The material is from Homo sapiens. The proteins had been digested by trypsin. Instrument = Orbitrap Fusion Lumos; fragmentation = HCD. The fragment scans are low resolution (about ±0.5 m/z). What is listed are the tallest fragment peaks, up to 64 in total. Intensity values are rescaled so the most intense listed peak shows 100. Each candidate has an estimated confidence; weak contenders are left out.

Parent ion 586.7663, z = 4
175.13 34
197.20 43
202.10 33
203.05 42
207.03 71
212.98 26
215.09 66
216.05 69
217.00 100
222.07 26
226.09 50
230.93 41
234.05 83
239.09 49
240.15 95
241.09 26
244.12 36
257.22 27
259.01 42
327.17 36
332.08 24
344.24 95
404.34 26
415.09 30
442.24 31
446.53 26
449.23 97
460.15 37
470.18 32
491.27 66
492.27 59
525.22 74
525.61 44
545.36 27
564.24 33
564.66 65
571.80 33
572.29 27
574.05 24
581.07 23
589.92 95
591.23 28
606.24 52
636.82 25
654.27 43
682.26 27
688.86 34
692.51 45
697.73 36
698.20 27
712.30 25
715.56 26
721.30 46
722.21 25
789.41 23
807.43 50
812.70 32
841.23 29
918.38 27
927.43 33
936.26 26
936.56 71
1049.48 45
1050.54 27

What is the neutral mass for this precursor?
The m/z less the proton mass (1.00728), all multiplied by 4, is 2343.036 Da.

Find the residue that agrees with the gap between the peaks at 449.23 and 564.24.
The gap is 115.01, which matches aspartate (D), residue mass 115.03.

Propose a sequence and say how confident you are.
KQSFDDNDSEELEDKDSKSK (0.99)

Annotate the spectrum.
234.05  y2+
257.22  b2+
344.24  b3+
404.34  y7++
449.23  y4+
491.27  b4+
564.24  y5+
589.92  y10++
606.24  b5+
654.27  y11++
692.51  y6+
697.73  y12++
721.30  b6+
722.21  b6+ 13C
789.41  y7-H2O+
807.43  y7+
812.70  y14++
918.38  y8-H2O+ or y16-H2O++
927.43  y16++
936.56  y8+
1049.48  y9+
1050.54  y9+ 13C